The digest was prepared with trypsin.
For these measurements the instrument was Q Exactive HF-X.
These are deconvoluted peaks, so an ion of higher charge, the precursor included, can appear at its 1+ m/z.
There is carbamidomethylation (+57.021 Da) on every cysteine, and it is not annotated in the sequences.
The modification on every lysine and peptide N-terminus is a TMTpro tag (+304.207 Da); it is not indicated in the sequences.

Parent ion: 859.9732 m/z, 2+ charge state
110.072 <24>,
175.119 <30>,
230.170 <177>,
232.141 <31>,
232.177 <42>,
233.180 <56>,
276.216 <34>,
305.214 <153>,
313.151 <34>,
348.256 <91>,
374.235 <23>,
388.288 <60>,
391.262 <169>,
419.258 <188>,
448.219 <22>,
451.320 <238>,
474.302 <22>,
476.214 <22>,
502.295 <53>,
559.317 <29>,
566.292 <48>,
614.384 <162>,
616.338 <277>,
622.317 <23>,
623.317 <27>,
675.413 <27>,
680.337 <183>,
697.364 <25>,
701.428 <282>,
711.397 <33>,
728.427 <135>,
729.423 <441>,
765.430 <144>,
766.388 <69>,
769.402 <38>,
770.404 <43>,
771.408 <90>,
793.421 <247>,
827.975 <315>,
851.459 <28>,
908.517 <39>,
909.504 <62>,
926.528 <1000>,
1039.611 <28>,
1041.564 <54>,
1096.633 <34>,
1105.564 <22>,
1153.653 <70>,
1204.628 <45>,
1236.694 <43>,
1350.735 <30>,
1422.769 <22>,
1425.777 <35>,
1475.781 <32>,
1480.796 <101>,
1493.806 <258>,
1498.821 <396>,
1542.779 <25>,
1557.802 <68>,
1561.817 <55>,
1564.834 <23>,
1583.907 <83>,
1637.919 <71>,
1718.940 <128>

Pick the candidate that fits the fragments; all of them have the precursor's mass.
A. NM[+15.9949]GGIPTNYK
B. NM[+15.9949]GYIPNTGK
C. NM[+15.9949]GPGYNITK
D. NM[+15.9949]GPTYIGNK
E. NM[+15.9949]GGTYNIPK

NM[+15.9949]GGIPTNYK, candidate A.

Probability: 0.99
Ion assignments:
m/z 451.320: y1 +K
m/z 614.384: y2 +Y
m/z 728.427: y3 +N
m/z 926.528: y5 +PT
m/z 1039.611: y6 +I
m/z 1096.633: y7 +G
m/z 1153.653: y8 +G
m/z 419.258: b1 +N
m/z 566.292: b2 +M[+15.9949]
m/z 623.317: b3 +G
m/z 680.337: b4 +G
m/z 793.421: b5 +I
m/z 1105.564: b8 +PTN
m/z 711.397: y3-17
m/z 908.517: y5-18
m/z 909.504: y5-17
m/z 1236.694: y9-64
m/z 502.295: b2-64
m/z 559.317: b3-64
m/z 616.338: b4-64
m/z 729.423: b5-64
m/z 1041.564: b8-64
m/z 1204.628: b9-64
m/z 391.262: a1
m/z 765.430: a5
m/z 827.975: p-64(2+)
m/z 851.459: p-17(2+)
m/z 1718.940: p
m/z 313.151: internal PTN
m/z 476.214: internal PTNY
m/z 305.214: tag ion